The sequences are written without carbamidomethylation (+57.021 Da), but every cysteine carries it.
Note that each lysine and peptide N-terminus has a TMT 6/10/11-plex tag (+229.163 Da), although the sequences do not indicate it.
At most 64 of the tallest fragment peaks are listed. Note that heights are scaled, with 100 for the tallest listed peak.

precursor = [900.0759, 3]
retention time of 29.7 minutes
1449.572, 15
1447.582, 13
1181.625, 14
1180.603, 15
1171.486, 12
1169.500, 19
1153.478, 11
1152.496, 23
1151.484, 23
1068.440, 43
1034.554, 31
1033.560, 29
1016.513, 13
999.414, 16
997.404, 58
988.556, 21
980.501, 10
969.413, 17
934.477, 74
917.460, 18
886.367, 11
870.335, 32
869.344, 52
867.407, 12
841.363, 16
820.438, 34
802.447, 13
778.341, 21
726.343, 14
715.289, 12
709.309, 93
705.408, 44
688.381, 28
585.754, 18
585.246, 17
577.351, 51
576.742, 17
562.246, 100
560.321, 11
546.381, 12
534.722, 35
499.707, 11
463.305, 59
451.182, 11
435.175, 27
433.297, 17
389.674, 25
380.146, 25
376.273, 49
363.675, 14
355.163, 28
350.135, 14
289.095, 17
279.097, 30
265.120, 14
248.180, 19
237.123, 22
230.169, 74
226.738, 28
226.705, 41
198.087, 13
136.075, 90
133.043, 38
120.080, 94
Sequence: CGDFCQATYDAFVNDQNSK
Posterior probability: 99%
Modified residues: only the fixed ones; Molecular formula: C109[13C]8H174N28[15N]2O39S2; Monoisotopic mass: 2697.2205 Da; Precursor mass error: -5.4 ppm; Share of listed intensity explained: 74%; Cleavages seen: 15 of 18; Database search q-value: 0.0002; Precursor neutral mass: 2697.206 Da; Stretches of unproven order: C1-D3, Y9-D10
Interpreted peaks: 376.273 [y1]; 463.305 [y2]; 577.351 [y3]; 705.408 [y4]; 820.438 [y5]; 934.477 [y6]; 1033.560 [y7]; 1180.603 [y8]; 562.246 [b3]; 709.309 [b4]; 869.344 [b5]; 997.404 [b6]; 1068.440 [b7]; 1169.500 [b8]; 1447.582 [b10]; 560.321 [y3-NH3]; 688.381 [y4-NH3]; 917.460 [y6-NH3]; 1016.513 [y7-NH3]; 1151.484 [b8-H2O]; 841.363 [a5]; 969.413 [a6]; 237.123 [TY-CO internal]; 265.120 [TY internal]; 279.097 [YD internal]; 289.095 [CQ internal]; 350.135 [YDA internal]; 380.146 [TYD internal]; 451.182 [ATYD internal]; 120.080 [F immonium]; 133.043 [C(cam) immonium]; 136.075 [Y immonium]; 230.169 [intact tag]; 870.335 [b5 M+1]; 1034.554 [y7 M+1]; 1152.496 [b8-H2O M+1]; 1181.625 [y8 M+1]

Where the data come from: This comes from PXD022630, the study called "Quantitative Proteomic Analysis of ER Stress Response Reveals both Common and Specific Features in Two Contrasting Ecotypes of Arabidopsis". The analysed material came from Arabidopsis thaliana. Sample details: material: whole seedlings. Cleaved with trypsin. Acquisition details: instrument Q Exactive, fragmentation HCD.